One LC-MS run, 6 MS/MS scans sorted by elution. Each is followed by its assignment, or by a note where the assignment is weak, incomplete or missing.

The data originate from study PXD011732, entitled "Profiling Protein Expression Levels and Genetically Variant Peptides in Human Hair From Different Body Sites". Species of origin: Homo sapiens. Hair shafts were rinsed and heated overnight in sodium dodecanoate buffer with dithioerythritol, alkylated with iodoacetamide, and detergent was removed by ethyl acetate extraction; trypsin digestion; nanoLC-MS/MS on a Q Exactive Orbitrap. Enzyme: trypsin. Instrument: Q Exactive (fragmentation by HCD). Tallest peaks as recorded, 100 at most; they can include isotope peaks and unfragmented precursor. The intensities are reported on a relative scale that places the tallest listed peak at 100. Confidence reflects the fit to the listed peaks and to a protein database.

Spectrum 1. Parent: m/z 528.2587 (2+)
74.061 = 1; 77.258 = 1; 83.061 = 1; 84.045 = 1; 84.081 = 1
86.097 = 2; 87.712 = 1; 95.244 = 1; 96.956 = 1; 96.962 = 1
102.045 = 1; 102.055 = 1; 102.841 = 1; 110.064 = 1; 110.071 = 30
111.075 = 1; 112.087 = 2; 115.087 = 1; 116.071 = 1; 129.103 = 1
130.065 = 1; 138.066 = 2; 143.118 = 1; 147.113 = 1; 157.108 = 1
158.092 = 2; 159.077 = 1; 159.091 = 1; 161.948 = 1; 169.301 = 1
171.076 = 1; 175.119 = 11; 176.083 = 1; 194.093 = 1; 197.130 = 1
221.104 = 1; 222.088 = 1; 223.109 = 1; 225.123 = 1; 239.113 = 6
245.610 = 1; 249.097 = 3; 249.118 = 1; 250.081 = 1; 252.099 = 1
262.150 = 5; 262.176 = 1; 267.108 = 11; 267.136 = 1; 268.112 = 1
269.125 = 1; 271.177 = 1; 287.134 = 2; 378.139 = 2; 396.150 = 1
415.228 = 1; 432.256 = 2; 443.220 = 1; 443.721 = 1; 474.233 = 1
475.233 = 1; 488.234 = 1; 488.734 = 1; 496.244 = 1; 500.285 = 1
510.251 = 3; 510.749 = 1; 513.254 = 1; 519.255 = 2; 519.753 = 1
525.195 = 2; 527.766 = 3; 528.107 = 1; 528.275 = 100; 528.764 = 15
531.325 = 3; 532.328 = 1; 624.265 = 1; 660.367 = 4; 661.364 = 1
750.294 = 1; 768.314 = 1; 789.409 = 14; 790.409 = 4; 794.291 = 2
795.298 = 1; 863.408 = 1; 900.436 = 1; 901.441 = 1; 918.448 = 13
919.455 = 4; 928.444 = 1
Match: HEEEVGSLR [near certain]
Fragment annotation: 84.045 [immonium E-H2O], 86.097 [immonium L/I], 102.055 [immonium E], 110.071 [immonium H], 111.075 [immonium H isotope], 112.087 [immonium R-NH3], 157.108 [y1-H2O], 158.092 [y1-NH3], 175.119 [y1], 239.113 [a2], 249.097 [b2-H2O], 267.108 [b2], 268.112 [b2 isotope], 271.177 [y2-NH3], 378.139 [b3-H2O], 396.150 [b3], 415.228 [y4-NH3], 432.256 [y4], 519.255 [precursor-H2O^2], 519.753 [precursor-H2O^2 isotope], 525.195 [b4], 531.325 [y5], 532.328 [y5 isotope], 624.265 [b5], 660.367 [y6], 768.314 [b7], 789.409 [y7], 790.409 [y7 isotope], 900.436 [y8-H2O], 901.441 [y8-H2O isotope], 918.448 [y8], 919.455 [y8 isotope]

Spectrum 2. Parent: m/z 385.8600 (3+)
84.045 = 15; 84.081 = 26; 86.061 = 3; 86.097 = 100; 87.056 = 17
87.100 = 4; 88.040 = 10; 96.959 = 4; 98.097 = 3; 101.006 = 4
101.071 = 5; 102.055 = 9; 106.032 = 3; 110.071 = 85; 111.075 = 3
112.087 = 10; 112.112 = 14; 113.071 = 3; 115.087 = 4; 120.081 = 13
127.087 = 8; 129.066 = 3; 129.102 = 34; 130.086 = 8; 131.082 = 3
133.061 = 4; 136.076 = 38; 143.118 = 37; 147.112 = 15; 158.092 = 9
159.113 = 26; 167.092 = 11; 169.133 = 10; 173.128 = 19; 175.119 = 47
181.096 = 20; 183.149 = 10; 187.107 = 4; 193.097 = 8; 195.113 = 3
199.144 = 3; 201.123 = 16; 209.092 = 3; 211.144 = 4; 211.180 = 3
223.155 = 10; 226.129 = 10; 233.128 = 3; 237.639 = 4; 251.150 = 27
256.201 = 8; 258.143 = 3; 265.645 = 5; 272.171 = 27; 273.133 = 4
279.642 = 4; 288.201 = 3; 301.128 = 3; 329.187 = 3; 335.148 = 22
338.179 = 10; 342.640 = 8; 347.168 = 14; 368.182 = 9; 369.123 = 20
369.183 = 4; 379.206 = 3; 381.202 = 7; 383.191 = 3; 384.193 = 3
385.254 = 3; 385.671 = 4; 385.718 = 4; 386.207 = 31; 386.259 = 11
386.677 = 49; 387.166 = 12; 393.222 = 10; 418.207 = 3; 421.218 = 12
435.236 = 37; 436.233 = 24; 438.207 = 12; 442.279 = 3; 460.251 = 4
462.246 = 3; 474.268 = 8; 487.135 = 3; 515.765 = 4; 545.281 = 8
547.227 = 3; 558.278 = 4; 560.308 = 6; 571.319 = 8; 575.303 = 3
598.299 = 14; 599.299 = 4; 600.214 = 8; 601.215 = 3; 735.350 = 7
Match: (+26.02)-ISGHHYPYR [very likely]
Fragment annotation: 86.097 [immonium L/I], 87.100 [immonium L/I isotope], 110.071 [immonium H], 111.075 [immonium H isotope], 112.087 [immonium R-NH3], 112.112 [a1], 136.076 [immonium Y], 158.092 [y1-NH3], 175.119 [y1], 199.144 [a2], 279.642 [b5^2], 338.179 [y2], 368.182 [y5^2], 393.222 [a4], 418.207 [y3-NH3], 421.218 [b4], 435.236 [y3], 558.278 [b5], 598.299 [y4], 599.299 [y4 isotope], 735.350 [y5]

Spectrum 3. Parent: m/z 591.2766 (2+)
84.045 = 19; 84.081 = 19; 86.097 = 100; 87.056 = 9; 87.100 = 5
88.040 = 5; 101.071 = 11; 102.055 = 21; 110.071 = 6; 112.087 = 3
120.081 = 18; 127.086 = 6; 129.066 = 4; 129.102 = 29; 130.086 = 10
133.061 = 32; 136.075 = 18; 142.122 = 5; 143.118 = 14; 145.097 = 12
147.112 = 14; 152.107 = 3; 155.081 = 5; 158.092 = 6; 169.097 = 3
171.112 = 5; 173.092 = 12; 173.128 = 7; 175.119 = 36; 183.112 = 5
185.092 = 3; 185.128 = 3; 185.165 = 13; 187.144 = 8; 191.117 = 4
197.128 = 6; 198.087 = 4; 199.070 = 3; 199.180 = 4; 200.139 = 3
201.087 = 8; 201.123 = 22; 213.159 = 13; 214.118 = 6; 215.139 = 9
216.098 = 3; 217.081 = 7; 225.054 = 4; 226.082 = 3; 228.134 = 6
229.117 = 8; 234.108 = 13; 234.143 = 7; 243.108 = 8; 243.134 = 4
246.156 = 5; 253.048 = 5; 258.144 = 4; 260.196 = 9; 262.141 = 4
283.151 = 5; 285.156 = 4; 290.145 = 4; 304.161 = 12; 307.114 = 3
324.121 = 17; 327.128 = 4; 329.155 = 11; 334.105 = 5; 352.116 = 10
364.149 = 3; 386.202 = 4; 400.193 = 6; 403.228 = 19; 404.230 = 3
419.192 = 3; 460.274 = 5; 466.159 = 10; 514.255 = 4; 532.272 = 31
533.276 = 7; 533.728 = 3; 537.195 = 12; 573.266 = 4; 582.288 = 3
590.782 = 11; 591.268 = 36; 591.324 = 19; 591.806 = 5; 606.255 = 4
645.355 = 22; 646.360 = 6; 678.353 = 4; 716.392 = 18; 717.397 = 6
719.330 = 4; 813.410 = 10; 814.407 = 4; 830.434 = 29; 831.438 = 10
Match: C(+47.98)TVNALEVER [very likely]
Fragment annotation: 84.045 [immonium E-H2O], 86.097 [immonium L/I], 87.056 [immonium N], 87.100 [immonium L/I isotope], 102.055 [immonium E], 112.087 [immonium R-NH3], 158.092 [y1-NH3], 175.119 [y1], 225.054 [a2], 253.048 [b2], 285.156 [int. VNA], 304.161 [y2], 324.121 [a3], 334.105 [b3-H2O], 352.116 [b3], 386.202 [y3-NH3], 403.228 [y3], 404.230 [y3 isotope], 466.159 [b4], 514.255 [y4-H2O], 532.272 [y4], 533.276 [y4 isotope], 537.195 [b5], 645.355 [y5], 646.360 [y5 isotope], 716.392 [y6], 717.397 [y6 isotope], 813.410 [y7-NH3], 814.407 [y7-NH3 isotope], 830.434 [y7], 831.438 [y7 isotope]

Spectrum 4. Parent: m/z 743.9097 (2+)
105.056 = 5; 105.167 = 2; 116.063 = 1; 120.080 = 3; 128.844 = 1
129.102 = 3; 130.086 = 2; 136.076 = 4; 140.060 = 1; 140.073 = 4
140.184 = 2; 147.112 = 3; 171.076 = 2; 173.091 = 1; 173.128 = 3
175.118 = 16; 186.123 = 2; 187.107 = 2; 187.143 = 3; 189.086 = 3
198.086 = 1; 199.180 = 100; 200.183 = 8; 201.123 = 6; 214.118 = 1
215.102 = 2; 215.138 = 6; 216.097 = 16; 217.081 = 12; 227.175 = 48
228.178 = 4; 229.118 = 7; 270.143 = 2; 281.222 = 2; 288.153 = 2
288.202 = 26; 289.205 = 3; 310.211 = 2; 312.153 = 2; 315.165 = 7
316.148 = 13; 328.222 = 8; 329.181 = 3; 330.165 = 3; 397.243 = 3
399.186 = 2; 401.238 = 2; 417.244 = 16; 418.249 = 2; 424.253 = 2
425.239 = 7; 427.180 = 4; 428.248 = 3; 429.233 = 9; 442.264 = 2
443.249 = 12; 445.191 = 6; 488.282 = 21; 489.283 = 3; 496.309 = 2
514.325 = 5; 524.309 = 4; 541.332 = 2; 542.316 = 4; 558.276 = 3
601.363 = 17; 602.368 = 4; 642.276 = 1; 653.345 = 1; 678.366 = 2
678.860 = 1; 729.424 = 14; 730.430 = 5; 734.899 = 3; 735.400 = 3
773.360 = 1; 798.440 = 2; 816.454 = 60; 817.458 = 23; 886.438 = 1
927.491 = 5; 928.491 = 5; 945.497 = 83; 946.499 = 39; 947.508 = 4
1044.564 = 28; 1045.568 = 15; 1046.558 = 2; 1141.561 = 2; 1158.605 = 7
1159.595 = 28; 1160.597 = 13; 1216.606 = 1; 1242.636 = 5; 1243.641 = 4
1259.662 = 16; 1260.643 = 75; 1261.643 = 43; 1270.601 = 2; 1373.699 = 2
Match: LITN(+0.98)VESQLAEIR [near certain]
Fragment annotation: 175.118 [y1], 187.107 [int. N(+0.98)V-CO], 187.143 [int. IT-CO], 189.086 [int. TN(+0.98)-CO], 198.086 [int. SQ-H2O], 199.180 [a2], 200.183 [a2 isotope], 201.123 [int. VE-CO], 215.102 [int. N(+0.98)V], 215.138 [int. IT], 216.097 [int. SQ], 217.081 [int. TN(+0.98)], 227.175 [b2], 228.178 [b2 isotope], 229.118 [int. VE], 288.202 [y2], 289.205 [y2 isotope], 310.211 [b3-H2O], 312.153 [int. ITN(+0.98)-H2O], 316.148 [int. TN(+0.98)V], 328.222 [b3], 329.181 [int. SQL], 330.165 [int. ITN(+0.98)], 417.244 [y3], 418.249 [y3 isotope], 425.239 [b4-H2O], 429.233 [int. ITN(+0.98)V], 443.249 [b4], 445.191 [int. TN(+0.98)VE], 488.282 [y4], 489.283 [y4 isotope], 514.325 [a5], 524.309 [b5-H2O], 542.316 [b5], 601.363 [y5], 602.368 [y5 isotope], 653.345 [b6-H2O], 678.366 [y12-H2O^2], 729.424 [y6], 730.430 [y6 isotope], 734.899 [precursor-H2O^2], 735.400 [precursor-H2O^2 isotope], 798.440 [y7-H2O], 816.454 [y7], 817.458 [y7 isotope], 927.491 [y8-H2O], 928.491 [y8-H2O isotope], 945.497 [y8], 946.499 [y8 isotope], 947.508 [y8 2nd isotope], 1044.564 [y9], 1045.568 [y9 isotope], 1159.595 [y10], 1160.597 [y10 isotope], 1242.636 [y11-H2O], 1243.641 [y11-H2O isotope], 1260.643 [y11], 1261.643 [y11 isotope]

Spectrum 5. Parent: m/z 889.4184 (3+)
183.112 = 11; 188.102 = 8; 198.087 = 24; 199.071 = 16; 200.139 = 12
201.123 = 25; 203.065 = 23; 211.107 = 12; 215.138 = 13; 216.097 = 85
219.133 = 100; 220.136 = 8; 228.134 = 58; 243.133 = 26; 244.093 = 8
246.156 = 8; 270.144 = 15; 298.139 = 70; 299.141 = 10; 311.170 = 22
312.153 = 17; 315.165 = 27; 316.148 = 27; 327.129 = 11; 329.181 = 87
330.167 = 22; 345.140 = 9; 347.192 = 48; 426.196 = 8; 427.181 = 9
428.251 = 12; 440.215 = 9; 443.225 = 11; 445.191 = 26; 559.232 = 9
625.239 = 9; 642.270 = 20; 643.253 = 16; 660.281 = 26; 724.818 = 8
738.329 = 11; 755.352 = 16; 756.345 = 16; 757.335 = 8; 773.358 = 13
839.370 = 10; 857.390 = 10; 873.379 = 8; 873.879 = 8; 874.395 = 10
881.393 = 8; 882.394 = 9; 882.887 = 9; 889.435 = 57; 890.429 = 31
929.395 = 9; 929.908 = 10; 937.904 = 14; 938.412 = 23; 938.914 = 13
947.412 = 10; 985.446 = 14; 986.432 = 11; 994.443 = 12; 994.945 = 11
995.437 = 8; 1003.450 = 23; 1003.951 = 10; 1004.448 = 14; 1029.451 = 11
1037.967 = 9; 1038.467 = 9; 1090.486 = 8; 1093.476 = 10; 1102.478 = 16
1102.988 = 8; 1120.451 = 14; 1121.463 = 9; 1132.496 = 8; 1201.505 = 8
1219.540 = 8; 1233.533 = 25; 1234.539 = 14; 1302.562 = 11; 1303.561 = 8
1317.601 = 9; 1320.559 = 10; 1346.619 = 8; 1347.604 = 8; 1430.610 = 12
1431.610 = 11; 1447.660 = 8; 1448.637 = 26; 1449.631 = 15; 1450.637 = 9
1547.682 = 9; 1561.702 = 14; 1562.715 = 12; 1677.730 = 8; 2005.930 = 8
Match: DSLENTLTESEAHYSSQLSQVQSL [near certain]
Fragment annotation: 188.102 [int. NT-CO], 198.087 [int. NT-H2O], 200.139 [int. QV-CO], 201.123 [y2-H2O], 203.065 [b2], 215.138 [int. TL], 216.097 [int. NT], 219.133 [y2], 220.136 [y2 isotope], 228.134 [int. QV], 243.133 [int. LE], 244.093 [int. EN], 298.139 [b3-H2O], 299.141 [b3-H2O isotope], 315.165 [int. SQV], 316.148 [b3], 327.129 [int. ENT-H2O], 329.181 [y3-H2O], 330.167 [y3-NH3], 345.140 [int. ENT], 347.192 [y3], 427.181 [b4-H2O], 428.251 [y4-H2O], 443.225 [int. SQVQ], 445.191 [b4], 559.232 [b5], 642.270 [b6-H2O], 643.253 [b6-NH3], 660.281 [b6], 755.352 [b7-H2O], 756.345 [b7-NH3], 773.358 [b7], 839.370 [b15^2], 857.390 [b8-NH3], 874.395 [b8], 937.904 [b17-H2O^2], 938.412 [b17-NH3^2], 938.914 [b17-NH3^2 isotope], 985.446 [b9-H2O], 986.432 [b9-NH3], 994.443 [b18-H2O^2], 994.945 [b18-H2O^2 isotope], 1003.450 [b9], 1004.448 [b9 isotope], 1037.967 [b19-H2O^2], 1038.467 [b19-H2O^2 isotope], 1090.486 [b10], 1102.478 [b20-NH3^2], 1102.988 [b20-NH3^2 isotope], 1201.505 [b11-H2O], 1219.540 [b11], 1677.730 [b15], 2005.930 [b18]

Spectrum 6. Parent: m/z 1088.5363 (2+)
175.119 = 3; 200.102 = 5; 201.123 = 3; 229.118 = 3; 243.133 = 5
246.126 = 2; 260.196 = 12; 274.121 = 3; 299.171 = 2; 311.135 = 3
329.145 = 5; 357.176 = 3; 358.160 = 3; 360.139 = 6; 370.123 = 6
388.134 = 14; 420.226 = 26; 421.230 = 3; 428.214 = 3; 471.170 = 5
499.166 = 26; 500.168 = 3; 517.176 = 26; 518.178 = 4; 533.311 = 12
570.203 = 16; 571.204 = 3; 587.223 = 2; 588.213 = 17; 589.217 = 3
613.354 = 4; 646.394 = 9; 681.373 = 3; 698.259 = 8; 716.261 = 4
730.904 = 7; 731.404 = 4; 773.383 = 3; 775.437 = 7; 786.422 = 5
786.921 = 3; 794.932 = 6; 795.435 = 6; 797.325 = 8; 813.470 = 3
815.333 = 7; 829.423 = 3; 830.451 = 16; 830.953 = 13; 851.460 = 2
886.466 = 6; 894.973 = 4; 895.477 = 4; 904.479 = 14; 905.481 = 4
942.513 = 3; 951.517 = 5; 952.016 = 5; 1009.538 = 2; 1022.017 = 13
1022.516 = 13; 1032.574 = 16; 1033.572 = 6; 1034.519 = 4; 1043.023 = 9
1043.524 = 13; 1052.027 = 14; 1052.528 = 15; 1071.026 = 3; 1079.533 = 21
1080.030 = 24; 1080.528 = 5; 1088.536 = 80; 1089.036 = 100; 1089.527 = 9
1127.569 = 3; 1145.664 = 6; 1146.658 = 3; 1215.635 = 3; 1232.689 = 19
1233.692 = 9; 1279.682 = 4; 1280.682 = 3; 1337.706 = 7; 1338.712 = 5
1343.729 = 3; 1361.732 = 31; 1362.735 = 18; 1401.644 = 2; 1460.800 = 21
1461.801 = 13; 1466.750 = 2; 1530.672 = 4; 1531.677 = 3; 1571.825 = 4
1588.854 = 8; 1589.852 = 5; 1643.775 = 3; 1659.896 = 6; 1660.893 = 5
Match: (+27.99)-SDLESQVESLREELIC(+57.02)LK [long shot]; alternatively S(+27.99)DLESQVESLREELIC(+57.02)LK [long shot]
The peaks do not settle the modification site.
Fragment annotation, taking the likeliest candidate: 260.196 [y2], 357.176 [int. QVE], 358.160 [int. DLE], 420.226 [y3], 421.230 [y3 isotope], 533.311 [y4], 646.394 [y5], 775.437 [y6], 886.466 [y7-H2O], 904.479 [y7], 905.481 [y7 isotope], 1022.017 [y17-H2O^2], 1022.516 [y17-H2O^2 isotope], 1079.533 [precursor-H2O^2], 1080.030 [precursor-H2O^2 isotope], 1080.528 [precursor-H2O^2 2nd isotope], 1088.536 [precursor^2], 1089.036 [precursor^2 isotope], 1401.644 [b12], 1643.775 [b14]